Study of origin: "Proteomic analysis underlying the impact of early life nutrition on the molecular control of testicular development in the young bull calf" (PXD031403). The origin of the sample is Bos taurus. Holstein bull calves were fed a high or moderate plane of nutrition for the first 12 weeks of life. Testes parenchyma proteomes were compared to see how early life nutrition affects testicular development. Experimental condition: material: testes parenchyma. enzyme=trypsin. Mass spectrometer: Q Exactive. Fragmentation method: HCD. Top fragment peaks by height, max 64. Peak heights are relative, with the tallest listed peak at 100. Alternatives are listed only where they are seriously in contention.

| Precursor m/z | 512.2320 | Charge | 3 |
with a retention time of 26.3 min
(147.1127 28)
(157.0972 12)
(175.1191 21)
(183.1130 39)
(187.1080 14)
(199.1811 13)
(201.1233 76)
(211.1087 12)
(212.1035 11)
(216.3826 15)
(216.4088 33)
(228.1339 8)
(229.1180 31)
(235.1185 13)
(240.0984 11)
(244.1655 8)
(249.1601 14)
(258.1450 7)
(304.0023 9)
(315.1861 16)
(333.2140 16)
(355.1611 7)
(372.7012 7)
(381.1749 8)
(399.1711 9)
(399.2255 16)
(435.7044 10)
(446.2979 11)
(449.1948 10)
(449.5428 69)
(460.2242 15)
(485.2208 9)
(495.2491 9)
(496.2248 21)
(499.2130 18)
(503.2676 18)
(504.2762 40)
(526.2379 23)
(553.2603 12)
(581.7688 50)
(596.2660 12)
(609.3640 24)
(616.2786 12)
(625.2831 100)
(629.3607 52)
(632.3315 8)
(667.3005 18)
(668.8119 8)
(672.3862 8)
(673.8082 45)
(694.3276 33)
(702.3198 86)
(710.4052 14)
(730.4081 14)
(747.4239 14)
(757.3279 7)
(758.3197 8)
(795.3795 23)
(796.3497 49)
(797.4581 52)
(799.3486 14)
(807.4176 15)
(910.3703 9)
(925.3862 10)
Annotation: {"y11++": 625.2831, "y13++": 702.3198, "y12+++": 449.5428, "y10++": 581.7688, "y12++": 673.8082, "y1": 175.1191, "y7++": 460.2242, "y9++": 553.2603, "y11-H2O++": 616.2786}
Interpretation: MGPSGGEGLEC(cam)ERR - very high
Formula: C59H99N21O23S2
Precursor mass error: +5.0 ppm
Share of listed intensity explained: 29%
Bond coverage: 7 of 13
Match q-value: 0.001
Measured neutral mass: 1533.674 Da
Order not fixed by the main ion series: G6-E7, G8-R13
Probable second peptide in the scan: PHQYPALTPEQKK (3+, m/z 512.94): y1 147.1127, b2 235.1185, b4 526.2379, y5 629.3607, b6 694.3276, y6 730.4081, b7 807.4176